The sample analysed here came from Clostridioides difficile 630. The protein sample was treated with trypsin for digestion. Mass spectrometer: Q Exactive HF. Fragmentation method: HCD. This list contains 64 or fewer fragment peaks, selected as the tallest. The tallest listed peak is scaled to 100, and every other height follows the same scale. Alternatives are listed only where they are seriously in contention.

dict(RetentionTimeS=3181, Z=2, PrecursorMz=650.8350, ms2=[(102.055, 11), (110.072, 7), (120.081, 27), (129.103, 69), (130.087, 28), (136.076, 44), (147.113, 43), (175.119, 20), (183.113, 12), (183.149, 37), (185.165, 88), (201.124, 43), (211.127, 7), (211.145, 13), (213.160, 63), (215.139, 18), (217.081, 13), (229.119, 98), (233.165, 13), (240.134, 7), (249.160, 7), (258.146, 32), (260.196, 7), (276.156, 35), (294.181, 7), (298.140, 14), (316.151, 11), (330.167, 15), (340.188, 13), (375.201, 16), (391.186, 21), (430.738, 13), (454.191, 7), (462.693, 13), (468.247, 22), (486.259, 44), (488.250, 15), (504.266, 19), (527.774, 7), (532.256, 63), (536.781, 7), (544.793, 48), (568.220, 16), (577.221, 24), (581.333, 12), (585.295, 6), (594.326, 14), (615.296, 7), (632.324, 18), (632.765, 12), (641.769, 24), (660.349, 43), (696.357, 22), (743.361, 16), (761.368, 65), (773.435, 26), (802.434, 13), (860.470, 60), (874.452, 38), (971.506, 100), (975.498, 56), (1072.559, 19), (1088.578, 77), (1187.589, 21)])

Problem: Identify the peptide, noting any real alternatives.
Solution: IDTPIEQIDEK
Estimated probability: 0.99
Other candidates: n/a

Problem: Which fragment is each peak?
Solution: 102.055 [imm(E)] | 129.103 [y(1)-H2O] | 130.087 [y(1)-NH3] | 147.113 [y(1)] | 201.124 [a(2)] | 229.119 [b(2)] | 258.146 [y(2)-H2O] | 276.156 [y(2)] | 330.167 [b(3)] | 340.188 [int(PIE)] | 391.186 [y(3)] | 468.247 [int(PIEQ)] | 486.259 [y(8)++] | 504.266 [y(4)] | 527.774 [y(9)-H2O++] | 536.781 [y(9)++] | 581.333 [int(PIEQI)] | 585.295 [y(10)-H2O++] | 615.296 [y(5)-NH3] | 632.324 [y(5)] | 696.357 [int(PIEQID)] | 743.361 [y(6)-H2O] | 761.368 [y(6)] | 874.452 [y(7)] | 971.506 [y(8)] | 1072.559 [y(9)] | 1187.589 [y(10)]

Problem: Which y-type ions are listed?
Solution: y1, y2, y3, y4, y5, y6, y7, y8, y9 and y10.

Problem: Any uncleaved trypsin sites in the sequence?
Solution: No.